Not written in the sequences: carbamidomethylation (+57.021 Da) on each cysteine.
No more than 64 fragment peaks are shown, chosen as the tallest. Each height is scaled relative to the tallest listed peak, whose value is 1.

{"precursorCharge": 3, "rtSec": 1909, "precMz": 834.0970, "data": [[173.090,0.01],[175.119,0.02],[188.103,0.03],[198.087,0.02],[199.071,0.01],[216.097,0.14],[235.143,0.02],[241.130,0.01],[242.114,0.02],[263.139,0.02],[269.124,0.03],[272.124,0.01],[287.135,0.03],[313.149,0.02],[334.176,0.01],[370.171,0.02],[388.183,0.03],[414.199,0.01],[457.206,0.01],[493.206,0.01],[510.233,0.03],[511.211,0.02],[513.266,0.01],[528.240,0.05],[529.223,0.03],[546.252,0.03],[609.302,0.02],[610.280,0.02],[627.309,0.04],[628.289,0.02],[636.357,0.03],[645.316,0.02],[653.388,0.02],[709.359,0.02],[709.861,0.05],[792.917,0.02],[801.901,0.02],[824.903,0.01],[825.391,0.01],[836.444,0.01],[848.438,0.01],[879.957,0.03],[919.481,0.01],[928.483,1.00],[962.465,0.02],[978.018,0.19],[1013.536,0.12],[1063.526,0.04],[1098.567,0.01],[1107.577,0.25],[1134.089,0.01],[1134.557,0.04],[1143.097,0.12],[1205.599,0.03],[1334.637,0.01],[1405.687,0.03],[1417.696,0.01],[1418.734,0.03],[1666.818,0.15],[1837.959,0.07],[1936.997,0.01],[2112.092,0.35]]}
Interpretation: NTATSAVPSSGVTSTGSSAALPPQRR
Chance of being right: 0.90
Other candidates: -
Modifications: none
Chemical formula: C102H174N34O39
Calculated mass: 2499.2677 Da
Error: +0.6 ppm
Bonds covered: 10 of 25
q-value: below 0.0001
Protein's organism: Sordaria macrospora
Precursor neutral mass: 2499.269 Da
Order not shown by the fragments: N1-T2, S10-L21, P22-R25
Peak annotations:
y1	175.119
y5	653.388
y17++	836.444
y18++	879.957
y19++	928.483
y20++	978.018
y21++	1013.536
y23++	1107.577
y24++	1143.097
b2	216.097
b3	287.135
b4	388.183
b6	546.252
b7	645.316
y5-NH3	636.357
y19-H2O	1837.959
y19-H2O++	919.481
y23-H2O++	1098.567
y24-H2O++	1134.089
b2-H2O	198.087
b2-NH3	199.071
b3-H2O	269.124
b4-H2O	370.171
b5-H2O	457.206
b6-H2O	528.240
b6-NH3	529.223
b7-H2O	627.309
b7-NH3	628.289
a2	188.103
internal PSS	272.124
Probably mixed in: VYAEAATNSEATELAK [z=2] - b2 263.139, b3 334.176, y8 848.438, y10 1063.526, y11 1134.557, y12 1205.599, y13 1334.637, y14 1405.687

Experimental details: The biological material was derived from Sordaria macrospora. Experimental condition: strain: R19027 (wild type); genotype: wild type; genome: PRJNA391581; material: mycelium; time: 7 days; medium: BMM liquid medium; method: trypsin digestion, pH 8. Proteins were subjected to digestion with trypsin.